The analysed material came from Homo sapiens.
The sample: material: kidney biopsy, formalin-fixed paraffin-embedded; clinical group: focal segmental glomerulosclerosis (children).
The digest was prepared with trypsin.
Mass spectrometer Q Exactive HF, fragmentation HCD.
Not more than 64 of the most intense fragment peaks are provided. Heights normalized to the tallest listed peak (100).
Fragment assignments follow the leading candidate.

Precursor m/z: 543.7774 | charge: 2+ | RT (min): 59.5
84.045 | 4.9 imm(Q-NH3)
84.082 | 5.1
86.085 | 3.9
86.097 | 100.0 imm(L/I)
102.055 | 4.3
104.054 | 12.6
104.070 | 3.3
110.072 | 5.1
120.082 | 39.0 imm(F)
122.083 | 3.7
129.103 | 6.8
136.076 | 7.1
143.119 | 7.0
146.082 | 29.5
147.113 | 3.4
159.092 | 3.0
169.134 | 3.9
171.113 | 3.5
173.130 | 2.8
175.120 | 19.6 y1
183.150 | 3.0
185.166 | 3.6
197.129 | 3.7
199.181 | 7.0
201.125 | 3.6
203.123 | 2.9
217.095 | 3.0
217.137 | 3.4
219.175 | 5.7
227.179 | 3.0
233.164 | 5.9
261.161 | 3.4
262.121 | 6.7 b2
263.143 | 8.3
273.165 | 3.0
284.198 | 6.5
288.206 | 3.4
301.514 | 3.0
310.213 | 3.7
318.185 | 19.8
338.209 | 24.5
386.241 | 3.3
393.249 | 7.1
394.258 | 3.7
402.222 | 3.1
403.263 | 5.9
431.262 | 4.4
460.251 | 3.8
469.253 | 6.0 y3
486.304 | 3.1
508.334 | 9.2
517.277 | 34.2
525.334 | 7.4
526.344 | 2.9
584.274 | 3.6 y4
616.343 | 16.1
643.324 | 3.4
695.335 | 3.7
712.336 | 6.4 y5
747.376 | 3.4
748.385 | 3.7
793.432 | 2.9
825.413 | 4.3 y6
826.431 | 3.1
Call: FNIQDFFR (confidence 0.99)
Modifications: none
Formula: C52H71N13O13
Intensity explained: 35%
Source protein: Unconventional myosin-IXa (MYO9A, B2RTY4)
Protein positions: 978-985
Measured neutral mass: 1085.540 Da
Order taken from the database: F1-N2